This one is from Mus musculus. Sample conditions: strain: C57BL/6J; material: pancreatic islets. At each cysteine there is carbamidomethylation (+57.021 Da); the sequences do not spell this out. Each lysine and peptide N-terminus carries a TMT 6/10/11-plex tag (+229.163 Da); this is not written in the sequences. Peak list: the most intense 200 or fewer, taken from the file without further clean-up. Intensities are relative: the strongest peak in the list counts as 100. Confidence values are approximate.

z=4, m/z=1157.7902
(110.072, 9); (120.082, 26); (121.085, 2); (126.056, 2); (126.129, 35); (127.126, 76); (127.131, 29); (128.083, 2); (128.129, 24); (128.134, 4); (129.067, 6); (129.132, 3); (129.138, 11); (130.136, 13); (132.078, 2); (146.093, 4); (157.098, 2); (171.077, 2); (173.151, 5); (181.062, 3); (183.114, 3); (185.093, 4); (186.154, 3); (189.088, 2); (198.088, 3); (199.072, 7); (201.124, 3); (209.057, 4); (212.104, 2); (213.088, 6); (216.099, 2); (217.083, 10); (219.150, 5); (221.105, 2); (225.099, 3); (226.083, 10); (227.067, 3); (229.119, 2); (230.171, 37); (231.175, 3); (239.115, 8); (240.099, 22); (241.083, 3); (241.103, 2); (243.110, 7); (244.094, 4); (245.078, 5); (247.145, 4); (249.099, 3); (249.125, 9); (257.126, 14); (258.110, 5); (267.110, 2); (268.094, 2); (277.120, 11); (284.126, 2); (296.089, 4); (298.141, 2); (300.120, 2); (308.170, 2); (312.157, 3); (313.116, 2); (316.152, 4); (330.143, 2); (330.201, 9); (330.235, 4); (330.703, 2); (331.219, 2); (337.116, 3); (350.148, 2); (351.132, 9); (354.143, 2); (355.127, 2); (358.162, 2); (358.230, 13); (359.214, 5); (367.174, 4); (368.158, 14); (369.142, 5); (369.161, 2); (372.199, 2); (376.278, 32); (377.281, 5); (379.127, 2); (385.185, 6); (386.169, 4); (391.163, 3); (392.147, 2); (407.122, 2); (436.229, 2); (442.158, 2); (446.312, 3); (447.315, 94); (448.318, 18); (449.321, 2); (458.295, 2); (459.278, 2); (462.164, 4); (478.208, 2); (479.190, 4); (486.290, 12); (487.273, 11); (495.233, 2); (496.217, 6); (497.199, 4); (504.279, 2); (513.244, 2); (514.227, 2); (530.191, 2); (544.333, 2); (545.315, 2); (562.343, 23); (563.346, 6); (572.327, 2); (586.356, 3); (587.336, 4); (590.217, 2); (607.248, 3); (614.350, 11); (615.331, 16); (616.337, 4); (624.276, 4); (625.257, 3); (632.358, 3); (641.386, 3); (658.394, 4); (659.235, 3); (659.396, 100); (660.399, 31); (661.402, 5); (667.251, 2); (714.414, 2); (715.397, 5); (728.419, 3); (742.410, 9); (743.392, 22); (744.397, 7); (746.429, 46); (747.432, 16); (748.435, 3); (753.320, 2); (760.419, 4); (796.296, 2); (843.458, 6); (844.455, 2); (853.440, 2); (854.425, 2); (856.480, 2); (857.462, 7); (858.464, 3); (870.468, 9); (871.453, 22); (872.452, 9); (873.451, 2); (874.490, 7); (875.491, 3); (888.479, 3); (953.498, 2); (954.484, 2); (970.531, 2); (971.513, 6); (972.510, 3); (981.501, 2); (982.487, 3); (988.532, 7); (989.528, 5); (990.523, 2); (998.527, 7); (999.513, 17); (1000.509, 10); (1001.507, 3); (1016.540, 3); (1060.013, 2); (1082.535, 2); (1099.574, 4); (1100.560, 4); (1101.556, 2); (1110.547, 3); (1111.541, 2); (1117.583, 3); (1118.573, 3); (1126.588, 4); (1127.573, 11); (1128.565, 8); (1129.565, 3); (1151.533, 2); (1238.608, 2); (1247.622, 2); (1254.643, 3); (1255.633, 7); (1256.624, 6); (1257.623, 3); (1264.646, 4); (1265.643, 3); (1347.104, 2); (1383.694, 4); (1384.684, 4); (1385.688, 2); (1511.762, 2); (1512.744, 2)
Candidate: no peptide assigned
Precursor neutral mass: 4627.132 Da